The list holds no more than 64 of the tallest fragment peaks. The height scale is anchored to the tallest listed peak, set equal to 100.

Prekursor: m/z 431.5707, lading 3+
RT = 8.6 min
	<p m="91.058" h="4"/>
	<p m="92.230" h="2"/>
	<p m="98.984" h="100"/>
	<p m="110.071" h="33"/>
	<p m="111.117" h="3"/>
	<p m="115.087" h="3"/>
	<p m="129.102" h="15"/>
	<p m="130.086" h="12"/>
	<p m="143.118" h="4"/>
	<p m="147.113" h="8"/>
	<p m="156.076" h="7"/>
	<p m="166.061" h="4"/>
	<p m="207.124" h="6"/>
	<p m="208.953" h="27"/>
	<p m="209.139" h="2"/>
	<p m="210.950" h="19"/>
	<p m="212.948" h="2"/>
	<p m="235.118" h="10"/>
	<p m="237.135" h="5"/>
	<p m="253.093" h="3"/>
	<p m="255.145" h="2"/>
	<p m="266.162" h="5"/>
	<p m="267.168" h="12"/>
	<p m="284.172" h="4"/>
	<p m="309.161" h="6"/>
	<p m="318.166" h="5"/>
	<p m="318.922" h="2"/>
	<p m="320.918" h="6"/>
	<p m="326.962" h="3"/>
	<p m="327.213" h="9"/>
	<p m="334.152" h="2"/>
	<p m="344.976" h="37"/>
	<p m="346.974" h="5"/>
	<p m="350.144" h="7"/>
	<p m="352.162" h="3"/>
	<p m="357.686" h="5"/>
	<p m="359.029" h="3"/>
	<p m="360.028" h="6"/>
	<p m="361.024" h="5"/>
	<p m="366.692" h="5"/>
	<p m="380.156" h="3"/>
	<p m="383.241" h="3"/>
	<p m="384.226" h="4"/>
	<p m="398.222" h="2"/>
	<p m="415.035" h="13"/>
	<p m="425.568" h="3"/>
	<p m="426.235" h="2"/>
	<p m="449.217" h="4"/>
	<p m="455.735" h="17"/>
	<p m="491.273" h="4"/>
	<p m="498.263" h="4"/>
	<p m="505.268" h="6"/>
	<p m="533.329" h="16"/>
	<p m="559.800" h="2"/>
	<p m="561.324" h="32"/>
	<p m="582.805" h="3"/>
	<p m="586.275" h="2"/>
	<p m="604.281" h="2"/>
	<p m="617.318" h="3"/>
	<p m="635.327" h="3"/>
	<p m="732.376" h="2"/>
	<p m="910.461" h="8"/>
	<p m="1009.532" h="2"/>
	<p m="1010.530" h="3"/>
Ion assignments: imm H (110.071) | y1-H2O (129.102) | y1-NH3 (130.086) | a2 (143.118) | y1 (147.113) | y2-H2O (266.162) | y2 (284.172) | y5-H2O^2+ (309.161) | y5^2+ (318.166) | b3 (327.213) | int(PHD) (350.144) | int(HDV) (352.162) | y6-H2O^2+ (357.686) | y6^2+ (366.692) | y3 (383.241) | b7^2+ (398.222) | prec-H2O^3+ (425.568) | b8^2+ (455.735) | y4 (498.263) | b9^2+ (505.268) | a5 (533.329) | b5 (561.324) | int(PHDVH) (586.275) | y5-H2O (617.318) | y5 (635.327) | y6 (732.376) | b8 (910.461) | b9 (1009.532)
Rank 1: GLRPHPHDVHK [high]
Mods: none | Theoretical neutral mass: 1291.6898 Da | Stretches of unproven order: G1-R3, P4-H5

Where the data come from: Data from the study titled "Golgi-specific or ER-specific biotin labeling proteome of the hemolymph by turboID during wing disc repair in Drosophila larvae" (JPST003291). The sample analysed here came from Drosophila melanogaster. Larval hemolymph was collected; biotinylated proteins were captured on NeutrAvidin beads, trypsin-digested and desalted on SDB tips. Peptides ran on EASY-nLC 1200 with a C18 nano column and Q Exactive in data-dependent mode, with label-free quantification. Proteolytic enzyme: trypsin. Acquisition details: instrument Q Exactive, fragmentation HCD.